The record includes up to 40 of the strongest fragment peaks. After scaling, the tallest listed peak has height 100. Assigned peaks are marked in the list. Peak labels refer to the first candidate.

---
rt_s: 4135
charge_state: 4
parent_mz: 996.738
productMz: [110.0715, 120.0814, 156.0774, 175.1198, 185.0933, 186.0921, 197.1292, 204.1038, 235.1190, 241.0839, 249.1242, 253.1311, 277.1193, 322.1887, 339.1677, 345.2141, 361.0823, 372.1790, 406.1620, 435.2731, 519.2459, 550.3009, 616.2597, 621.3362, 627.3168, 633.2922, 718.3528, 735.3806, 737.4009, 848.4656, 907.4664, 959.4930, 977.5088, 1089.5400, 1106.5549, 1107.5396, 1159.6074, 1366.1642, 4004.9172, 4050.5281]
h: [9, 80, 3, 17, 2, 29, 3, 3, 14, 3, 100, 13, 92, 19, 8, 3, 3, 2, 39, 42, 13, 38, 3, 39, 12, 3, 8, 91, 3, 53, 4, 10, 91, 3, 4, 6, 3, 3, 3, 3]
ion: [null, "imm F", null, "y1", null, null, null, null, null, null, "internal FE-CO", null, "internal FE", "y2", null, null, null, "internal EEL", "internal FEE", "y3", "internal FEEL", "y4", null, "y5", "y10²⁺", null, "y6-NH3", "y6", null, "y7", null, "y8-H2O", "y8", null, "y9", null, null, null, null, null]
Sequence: TQASIEIDSLYEGIDFYTSITRARFEELNADLFR (confidence 90%)
PTMs: none | Formula: C178H271N45O59 | Calculated mass: 3982.9589 Da | Bonds covered: 10 of 33 | Protein match: Heat shock cognate 71 kDa protein (HSPA8, P11142) | Species: Homo sapiens | Observed mass: 3982.923 Da | Residues the ladder does not order: T1-R24

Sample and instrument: Sampled organism(s): Homo sapiens. The fragmentation method was HCD.